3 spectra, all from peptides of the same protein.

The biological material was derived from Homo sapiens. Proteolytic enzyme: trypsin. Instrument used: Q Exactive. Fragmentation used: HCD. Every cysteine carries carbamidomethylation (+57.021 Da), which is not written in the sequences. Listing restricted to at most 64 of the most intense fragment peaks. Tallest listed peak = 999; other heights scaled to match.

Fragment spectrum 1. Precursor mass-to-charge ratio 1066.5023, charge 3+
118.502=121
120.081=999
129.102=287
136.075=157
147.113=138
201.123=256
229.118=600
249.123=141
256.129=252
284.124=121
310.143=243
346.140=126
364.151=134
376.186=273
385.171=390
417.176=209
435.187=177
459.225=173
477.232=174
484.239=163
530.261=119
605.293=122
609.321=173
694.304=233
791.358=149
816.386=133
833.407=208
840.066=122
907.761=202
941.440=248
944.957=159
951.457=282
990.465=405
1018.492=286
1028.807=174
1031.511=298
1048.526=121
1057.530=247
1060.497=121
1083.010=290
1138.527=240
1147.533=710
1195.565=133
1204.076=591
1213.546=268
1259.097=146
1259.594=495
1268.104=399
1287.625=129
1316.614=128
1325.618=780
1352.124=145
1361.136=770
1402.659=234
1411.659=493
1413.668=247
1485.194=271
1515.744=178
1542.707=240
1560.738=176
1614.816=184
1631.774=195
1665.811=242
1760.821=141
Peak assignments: 147.113 y(1) +K | 310.143 y(2) +M(diox) | 694.304 y(6) | 951.457 y(8) +RT | 1213.546 y(10) +FD | 1413.668 y(12) +SL | 1560.738 y(13) +F | 1631.774 y(14) +A | 816.386 y(14) 2+ | 1760.821 y(15) +E | 944.957 y(16) 2+ +K | 1018.492 y(17) 2+ +F | 1083.010 y(18) 2+ +E | 1147.533 y(19) 2+ +E | 1204.076 y(20) 2+ +I | 1268.104 y(21) 2+ +Q | 1325.618 y(22) 2+ +D | 1361.136 y(23) 2+ +A | 1411.659 y(24) 2+ +T | 941.440 y(24) 3+ | 1485.194 y(25) 2+ +F | 990.465 y(25) 3+ | 1542.707 y(26) 2+ +D | 1028.807 y(26) 3+ | 229.118 b(2) +ID | 376.186 b(3) +F | 477.232 b(4) +T | 791.358 b(7) +ADQ | 129.102 y(1)-H2O | 1138.527 y(19)-H2O 2+ | 1195.565 y(20)-NH3 2+ | 1259.097 y(21)-H2O 2+ | 1259.594 y(21)-NH3 2+ | 1316.614 y(22)-H2O 2+ | 1352.124 y(23)-H2O 2+ | 1402.659 y(24)-H2O 2+ | 459.225 b(4)-H2O | 530.261 b(5)-H2O | 201.123 a(2) | 1060.497 parent-H2O 3+ | 249.123 int(FT) | 256.129 int(PTG) | 346.140 int(DFT-H2O) | 364.151 int(DFT) | 385.171 int(PTGE) | 435.187 int(DFTA) | 120.081 imm F
Candidates, best first:
#1 IDFTADQIEEFKEAFSLFDRTPTGEM(diox)K (probable)

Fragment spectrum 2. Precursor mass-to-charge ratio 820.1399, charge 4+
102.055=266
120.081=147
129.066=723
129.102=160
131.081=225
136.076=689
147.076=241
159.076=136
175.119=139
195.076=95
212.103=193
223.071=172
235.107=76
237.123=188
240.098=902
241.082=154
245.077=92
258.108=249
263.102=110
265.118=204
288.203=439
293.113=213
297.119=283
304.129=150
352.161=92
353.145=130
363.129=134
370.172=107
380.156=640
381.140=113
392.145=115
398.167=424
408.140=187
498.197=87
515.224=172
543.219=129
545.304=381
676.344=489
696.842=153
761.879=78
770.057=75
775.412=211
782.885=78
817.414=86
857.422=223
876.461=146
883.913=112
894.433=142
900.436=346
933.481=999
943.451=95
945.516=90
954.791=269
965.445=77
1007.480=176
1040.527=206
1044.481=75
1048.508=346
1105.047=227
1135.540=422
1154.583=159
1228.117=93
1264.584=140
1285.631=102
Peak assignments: 175.119 y(1) +R | 288.203 y(2) +L | 545.304 y(5) +GAE | 676.344 y(6) +M | 775.412 y(7) +V | 876.461 y(8) +T | 933.481 y(9) +G | 1048.508 y(10) +N(deam) | 1135.540 y(11) +S | 1264.584 y(12) +E | 696.842 y(13) 2+ +K | 1040.527 y(19) 2+ | 1105.047 y(20) 2+ +E | 1154.583 y(21) 2+ +V | 770.057 y(21) 3+ | 1228.117 y(22) 2+ +F | 1285.631 y(23) 2+ +D | 857.422 y(23) 3+ | 900.436 y(24) 3+ +E | 954.791 y(25) 3+ +Y | 258.108 b(2) +EQ | 1007.480 b(17) 2+ | 240.098 b(2)-H2O | 241.082 b(2)-NH3 | 297.119 b(3)-H2O | 398.167 b(4)-H2O | 102.055 a(1) | 129.066 int(GA) | 131.081 int(GT-CO) | 159.076 int(GT) | 235.107 int(DF-CO) | 237.123 int(TY-CO) | 245.077 int(ED) | 263.102 int(DF) | 265.118 int(TY) | 293.113 int(YE) | 392.145 int(EDF) | 408.140 int(YED) | 120.081 imm F | 136.076 imm Y
Candidates, best first:
#1 EQGTYEDFVEGLRVFDKESN(deam)GTVMGAELR (confident)

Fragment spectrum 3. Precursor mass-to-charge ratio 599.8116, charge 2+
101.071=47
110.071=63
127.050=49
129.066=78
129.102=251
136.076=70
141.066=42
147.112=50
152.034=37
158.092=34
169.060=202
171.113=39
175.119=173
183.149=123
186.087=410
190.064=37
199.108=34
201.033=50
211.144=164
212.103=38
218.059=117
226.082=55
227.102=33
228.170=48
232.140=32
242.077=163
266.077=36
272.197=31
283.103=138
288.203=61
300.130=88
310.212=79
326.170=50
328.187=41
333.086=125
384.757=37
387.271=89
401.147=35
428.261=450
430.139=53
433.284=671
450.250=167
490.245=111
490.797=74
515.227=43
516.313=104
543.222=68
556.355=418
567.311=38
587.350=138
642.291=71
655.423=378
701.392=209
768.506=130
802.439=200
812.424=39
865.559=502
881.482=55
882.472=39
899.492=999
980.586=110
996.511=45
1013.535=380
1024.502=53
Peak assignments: 175.119 y(1) +R | 288.203 y(2) +L | 387.271 y(3) +V | 516.313 y(4) +E | 587.350 y(5) +A | 701.392 y(6) +N | 802.439 y(7) +T | 899.492 y(8) +P | 450.250 y(8) 2+ | 1013.535 y(9) +N | 186.087 b(2) +GQ | 300.130 b(3) +N | 1024.502 b(10) | 881.482 y(8)-H2O | 882.472 y(8)-NH3 | 996.511 y(9)-NH3 | 169.060 b(2)-NH3 | 283.103 b(3)-NH3 | 158.092 a(2) | 171.113 int(PT-CO) | 199.108 int(PT) | 212.103 int(NP) | 101.071 imm Q
Candidates, best first:
#1 GQNPTNAEVLR (confident)

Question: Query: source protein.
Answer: Myosin light chain 4 (MYL4, P12829).

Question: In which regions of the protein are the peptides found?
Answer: IDFTADQIEEFKEAFSLFDRTPTGEMK (46-72), GQNPTNAEVLR (86-96), EQGTYEDFVEGLRVFDKESNGTVMGAELR (128-156).

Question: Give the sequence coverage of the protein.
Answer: 67 of the 197 residues, or 34%.